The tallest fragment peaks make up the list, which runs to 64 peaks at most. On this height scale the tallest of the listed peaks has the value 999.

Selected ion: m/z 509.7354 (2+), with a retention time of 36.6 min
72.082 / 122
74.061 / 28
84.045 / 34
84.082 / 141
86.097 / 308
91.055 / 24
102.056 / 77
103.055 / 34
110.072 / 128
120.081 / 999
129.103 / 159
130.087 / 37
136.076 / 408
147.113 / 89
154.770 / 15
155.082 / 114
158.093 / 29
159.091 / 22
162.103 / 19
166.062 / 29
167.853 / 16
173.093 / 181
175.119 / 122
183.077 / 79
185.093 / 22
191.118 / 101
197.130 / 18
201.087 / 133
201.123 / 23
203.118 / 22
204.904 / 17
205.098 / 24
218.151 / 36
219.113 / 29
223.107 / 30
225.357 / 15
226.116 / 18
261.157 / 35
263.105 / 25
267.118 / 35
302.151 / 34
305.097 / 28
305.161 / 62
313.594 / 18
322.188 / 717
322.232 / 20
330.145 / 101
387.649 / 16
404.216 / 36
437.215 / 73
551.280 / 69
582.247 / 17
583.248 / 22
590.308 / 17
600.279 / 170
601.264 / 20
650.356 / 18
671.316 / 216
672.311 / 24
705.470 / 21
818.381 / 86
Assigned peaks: 175.119 = y_1+ +R | 322.188 = y_2+ +F | 437.215 = y_3+ +D | 600.279 = y_4+ +Y | 671.316 = y_5+ +A | 818.381 = y_6+ +F | 201.087 = b_2+ +EA | 158.093 = y_1-NH3+ | 305.161 = y_2-NH3+ | 583.248 = y_4-NH3+ | 183.077 = b_2-H2O+ | 330.145 = b_3-H2O+ | 102.056 = a_1+ | 173.093 = a_2+ | 191.118 = int(AF-CO) | 219.113 = int(AF) | 263.105 = int(DF) | 84.045 = imm(E-H2O) | 120.081 = imm(F) | 136.076 = imm(Y)
Top hit: EAFAYDFR
Assignment confidence: 99%
Alternative assignments: none
Modified residues: none
Molecular formula: C48H63N11O14
Monoisotopic mass: 1017.4556 Da
Mass error: +0.6 ppm
Backbone bonds with an ion: 6 of 7
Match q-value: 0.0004
Protein match: Protein YIP (SMACR_01712, A0A8S9A6T7)
Protein positions: 154-161
Protein's organism: Sordaria macrospora
Residues the ladder does not order: E1-A2

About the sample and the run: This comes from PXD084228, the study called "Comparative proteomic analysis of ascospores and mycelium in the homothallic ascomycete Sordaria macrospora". Sample species: Sordaria macrospora. Conditions of this sample: genotype: wild type; medium: SWG medium. Digestion enzyme: trypsin. The instrument was Q Exactive HF, and the fragmentation method was HCD.